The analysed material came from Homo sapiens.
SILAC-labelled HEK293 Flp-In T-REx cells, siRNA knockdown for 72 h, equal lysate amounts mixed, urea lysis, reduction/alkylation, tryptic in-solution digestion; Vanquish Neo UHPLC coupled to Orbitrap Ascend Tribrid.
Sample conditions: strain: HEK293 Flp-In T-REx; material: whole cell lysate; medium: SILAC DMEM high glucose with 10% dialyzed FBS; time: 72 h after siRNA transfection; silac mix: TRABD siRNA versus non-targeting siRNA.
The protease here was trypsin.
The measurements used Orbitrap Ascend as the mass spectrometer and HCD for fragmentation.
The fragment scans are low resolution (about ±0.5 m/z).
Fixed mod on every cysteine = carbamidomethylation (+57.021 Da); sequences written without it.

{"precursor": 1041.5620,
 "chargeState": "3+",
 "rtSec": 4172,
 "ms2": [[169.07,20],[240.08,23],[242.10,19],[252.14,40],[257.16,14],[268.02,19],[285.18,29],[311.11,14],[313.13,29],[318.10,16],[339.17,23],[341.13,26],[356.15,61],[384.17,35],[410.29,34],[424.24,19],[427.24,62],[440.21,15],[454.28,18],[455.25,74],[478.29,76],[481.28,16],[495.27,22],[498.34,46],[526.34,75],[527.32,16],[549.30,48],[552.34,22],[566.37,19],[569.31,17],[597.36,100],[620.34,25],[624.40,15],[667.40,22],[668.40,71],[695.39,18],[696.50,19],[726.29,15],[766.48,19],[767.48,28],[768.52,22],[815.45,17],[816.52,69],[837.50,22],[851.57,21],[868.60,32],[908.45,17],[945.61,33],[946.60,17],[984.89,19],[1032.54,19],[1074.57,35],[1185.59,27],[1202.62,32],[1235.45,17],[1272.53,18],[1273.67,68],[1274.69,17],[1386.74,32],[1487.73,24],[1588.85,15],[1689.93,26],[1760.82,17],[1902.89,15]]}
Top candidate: AVAAAAAAAVTPAAIAAATTTLAQEEPVAAPEPK(+8), secure, 99%
Error: -3.5 ppm
Intensity explained: 65%
Bonds covered: 24 of 33
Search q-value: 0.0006
Species: Homo sapiens
Precursor neutral mass: 3121.664 Da
Stretches of unproven order: A1-A3, P12-I15, P27-V28, P31-E32, P33-K34
Assignments:
b8: 597.36
y4: 478.29
b7: 526.34
b6: 455.25
b9: 668.40
y8: 816.52
y12: 1273.67
a6: 427.24
y5: 549.30
a7: 498.34
y2: 252.14
y10: 1074.57
b5: 384.17
y9: 945.61
y13: 1386.74
b11: 868.60
y11: 1202.62
b4: 313.13
a4: 285.18
b10: 767.48
y11-NH3: 1185.59
y16: 1689.93
y6: 620.34
y14: 1487.73
b3: 242.10
y17: 1760.82
y12 iso1: 1274.69
a8: 569.31
y9 iso1: 946.60
b7 iso1: 527.32
y19: 1902.89
y15: 1588.85